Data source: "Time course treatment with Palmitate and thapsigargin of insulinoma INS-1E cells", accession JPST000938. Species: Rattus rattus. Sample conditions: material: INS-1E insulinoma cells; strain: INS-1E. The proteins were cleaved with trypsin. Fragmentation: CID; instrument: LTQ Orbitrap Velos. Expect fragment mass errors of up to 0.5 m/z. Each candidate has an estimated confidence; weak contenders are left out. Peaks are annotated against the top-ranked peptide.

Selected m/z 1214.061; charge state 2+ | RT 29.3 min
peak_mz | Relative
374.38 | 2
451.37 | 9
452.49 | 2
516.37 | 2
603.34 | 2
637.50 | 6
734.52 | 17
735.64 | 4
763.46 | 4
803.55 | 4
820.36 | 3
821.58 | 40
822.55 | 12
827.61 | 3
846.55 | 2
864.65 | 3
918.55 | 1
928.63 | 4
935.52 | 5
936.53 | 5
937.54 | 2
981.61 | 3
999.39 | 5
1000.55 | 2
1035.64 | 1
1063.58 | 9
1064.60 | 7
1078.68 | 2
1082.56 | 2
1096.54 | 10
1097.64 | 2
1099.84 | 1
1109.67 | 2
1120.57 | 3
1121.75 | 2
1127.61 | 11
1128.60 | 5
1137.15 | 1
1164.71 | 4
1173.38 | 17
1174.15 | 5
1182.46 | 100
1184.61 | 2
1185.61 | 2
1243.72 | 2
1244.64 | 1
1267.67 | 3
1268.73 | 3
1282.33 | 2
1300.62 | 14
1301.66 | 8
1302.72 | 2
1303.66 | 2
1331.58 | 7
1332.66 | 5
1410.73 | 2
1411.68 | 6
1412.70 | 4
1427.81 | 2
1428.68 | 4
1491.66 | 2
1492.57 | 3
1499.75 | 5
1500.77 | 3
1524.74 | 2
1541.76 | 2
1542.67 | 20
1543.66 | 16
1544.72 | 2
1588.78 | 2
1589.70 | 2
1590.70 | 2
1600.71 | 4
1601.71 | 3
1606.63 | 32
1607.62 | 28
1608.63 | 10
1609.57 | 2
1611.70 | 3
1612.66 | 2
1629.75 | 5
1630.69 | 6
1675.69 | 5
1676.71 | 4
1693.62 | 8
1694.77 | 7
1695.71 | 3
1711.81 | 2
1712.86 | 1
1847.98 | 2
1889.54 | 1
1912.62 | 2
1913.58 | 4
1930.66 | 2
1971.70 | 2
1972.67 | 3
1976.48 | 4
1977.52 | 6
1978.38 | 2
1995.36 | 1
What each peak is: y1 +K[iTRAQ8plex] (451.37) | y3 +GE (637.50) | y4 +P (734.52) | y5 +S (821.58) | y6 +D (936.53) | y7 +C[Carbamidomethyl] (1096.54) | y8 +F (1243.72) | y9 +G (1300.62) | y10 +Q (1428.68) | y11 +A (1499.75) | y12 +T (1600.71) | b5 (928.63) | b6 +A (999.39) | b7 +Q (1127.61) | b8 +G (1184.61) | b9 +F (1331.58) | b10 +C[Carbamidomethyl] (1491.66) | b11 +D (1606.63) | b12 +S (1693.62) | y5-18 (803.55) | y7-18 (1078.68) | y10-18 (1410.73) | y10-17 (1411.68) | b6-18 (981.61) | b11-18 (1588.78) | b11-17 (1589.70) | b12-18 (1675.69) | a9 (1303.66) | y1 isotope (452.49) | y4 isotope (735.64) | y5 isotope (822.55) | y6 isotope (937.54) | b6 isotope (1000.55) | y7 isotope (1097.64) | b7 isotope (1128.60) | b8 isotope (1185.61) | y8 isotope (1244.64) | y9 isotope (1301.66) | b9 isotope (1332.66) | y10-17 isotope (1412.70) | y11 isotope (1500.77) | b11-17 isotope (1590.70) | y12 isotope (1601.71) | b11 isotope (1607.62) | b12 isotope (1694.77)
Interpretation: [iTRAQ8plex]-SM[Oxidation]C[Carbamidomethyl]QTAQGFC[Carbamidomethyl]DSPGEK[iTRAQ8plex], 99%
Modifications: an iTRAQ 8-plex tag on the N-terminus, oxidation on M2, carbamidomethylation on C3, carbamidomethylation on C10 and an iTRAQ 8-plex tag on K16
Theoretical neutral mass: 2426.1126 Da
Matched intensity: 50%
Cleavages seen: 11 of 15
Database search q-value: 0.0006
From protein: Vacuolar protein sorting-associated protein 51 homolog (Vps51, A6HZC7)
Residues: 500-515
Residues whose order the peaks leave open: S1-Q4, G14-E15